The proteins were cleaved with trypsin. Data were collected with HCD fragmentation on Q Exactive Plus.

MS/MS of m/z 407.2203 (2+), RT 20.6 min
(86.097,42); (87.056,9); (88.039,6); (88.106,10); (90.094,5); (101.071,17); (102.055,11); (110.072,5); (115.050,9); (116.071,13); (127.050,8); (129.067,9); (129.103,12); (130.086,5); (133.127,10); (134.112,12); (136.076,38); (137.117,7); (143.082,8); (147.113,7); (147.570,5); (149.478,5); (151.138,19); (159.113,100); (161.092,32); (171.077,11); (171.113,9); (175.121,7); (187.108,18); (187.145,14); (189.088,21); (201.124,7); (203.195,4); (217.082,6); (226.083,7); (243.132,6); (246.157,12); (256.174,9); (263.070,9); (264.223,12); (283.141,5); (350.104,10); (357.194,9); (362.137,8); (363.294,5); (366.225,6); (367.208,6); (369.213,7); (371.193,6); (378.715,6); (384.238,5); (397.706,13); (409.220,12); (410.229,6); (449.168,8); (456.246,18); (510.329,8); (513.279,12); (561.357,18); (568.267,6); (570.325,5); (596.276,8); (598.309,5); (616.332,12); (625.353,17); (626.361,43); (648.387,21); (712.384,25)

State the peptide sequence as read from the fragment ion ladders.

Precursor at m/z 407.2203 and 2+, hence neutral mass 812.426 Da.

y series, read from the C-terminus, beginning at water plus a proton (19.018):
y1 151.138: +132.120 = K(+4.03)
y2 264.223: +113.085 = L/I
y3 363.294: +99.071 = V
y4 510.329: +147.035 = M(+15.99)
y5 625.353: +115.024 = D
y6 712.384: +87.031 = S
What remains between the final y ion and the whole peptide (MH+)? 101.05 = T

The spectrum is assigned to TSDM(ox)VLK(+4), calculated mass 812.425 Da. The ladders do not distinguish L from I.

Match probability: 99%
Assignments: 86.097 = Imm-L/I, 161.092 = a2, 712.384 = y6, 189.088 = b2, 648.387 = y6-CH4SO, 151.138 = y1, 561.357 = y5-CH4SO, 625.353 = y5, 134.112 = y1-NH3, 264.223 = y2, 171.077 = b2-H2O, 350.104 = internal SDM(ox), 133.127 = y1-H2O, 362.137 = internal DM(ox)V, 510.329 = y4, 88.039 = Imm-D, 363.294 = y3